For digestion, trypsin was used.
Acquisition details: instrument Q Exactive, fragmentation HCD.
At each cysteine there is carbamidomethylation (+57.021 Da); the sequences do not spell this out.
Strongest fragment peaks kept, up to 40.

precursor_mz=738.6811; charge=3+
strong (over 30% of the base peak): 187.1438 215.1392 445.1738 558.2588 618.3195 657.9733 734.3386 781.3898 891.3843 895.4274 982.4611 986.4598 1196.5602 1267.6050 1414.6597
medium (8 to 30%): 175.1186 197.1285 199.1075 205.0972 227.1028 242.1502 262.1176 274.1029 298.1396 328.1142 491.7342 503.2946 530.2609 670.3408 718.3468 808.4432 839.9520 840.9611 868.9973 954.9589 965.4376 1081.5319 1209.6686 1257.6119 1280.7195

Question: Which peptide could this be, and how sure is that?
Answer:
- EIPEAM[+15.9949]IFADVSNYDEAKR, probability 90%

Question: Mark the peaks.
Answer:
* 175.1186 = y1
* 503.2946 = y4
* 618.3195 = y5
* 781.3898 = y6
* 895.4274 = y7
* 982.4611 = y8
* 491.7342 = y8²⁺
* 1081.5319 = y9
* 1196.5602 = y10
* 1267.6050 = y11
* 1414.6597 = y12
* 986.4598 = y17²⁺
* 657.9733 = y17³⁺
* 965.4376 = y8-NH3
* 215.1392 = a2
* 199.1075 = internal-PE-CO
* 227.1028 = internal-PE
* 298.1396 = internal-PEA
* 445.1738 = internal-PEAM[+15.9949]
* 558.2588 = internal-PEAM[+15.9949]I